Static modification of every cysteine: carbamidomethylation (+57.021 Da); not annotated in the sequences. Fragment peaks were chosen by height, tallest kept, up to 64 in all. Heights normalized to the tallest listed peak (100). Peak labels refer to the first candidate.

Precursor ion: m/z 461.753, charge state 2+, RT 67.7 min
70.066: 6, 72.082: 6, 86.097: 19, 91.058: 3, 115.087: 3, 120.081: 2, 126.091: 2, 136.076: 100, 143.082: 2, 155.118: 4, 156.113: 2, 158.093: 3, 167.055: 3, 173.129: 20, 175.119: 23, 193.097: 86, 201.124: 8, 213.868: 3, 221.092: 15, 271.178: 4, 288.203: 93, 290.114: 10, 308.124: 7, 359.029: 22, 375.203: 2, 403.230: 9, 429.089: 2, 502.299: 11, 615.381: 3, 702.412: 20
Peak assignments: 72.08 = imm(V) | 86.10 = imm(L/I) | 136.08 = imm(Y) | 158.09 = y1-NH3 | 173.13 = internal SL-CO | 175.12 = y1 | 193.10 = a2 | 201.12 = internal SL | 221.09 = b2 | 271.18 = y2-NH3 | 288.20 = y2 | 290.11 = b3-H2O | 308.12 = b3 | 403.23 = y3 | 502.30 = y4 | 615.38 = y5 | 702.41 = y6
Interpretation: GYSLVDIR (prob. 99%)
Mods: none
Formula: C41H67N11O13
Calculated mass: 921.4920 Da
Share of listed intensity explained: 88%
Bonds covered: 6 of 7
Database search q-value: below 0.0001
Measured neutral mass: 921.491 Da
Stretches of unproven order: G1-Y2

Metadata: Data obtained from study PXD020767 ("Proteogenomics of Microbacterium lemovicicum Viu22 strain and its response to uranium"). The sample was obtained from Microbacterium sp. LEw-1055. Sample details: strain: Viu22. The protease here was trypsin. The instrument used was Q Exactive HF.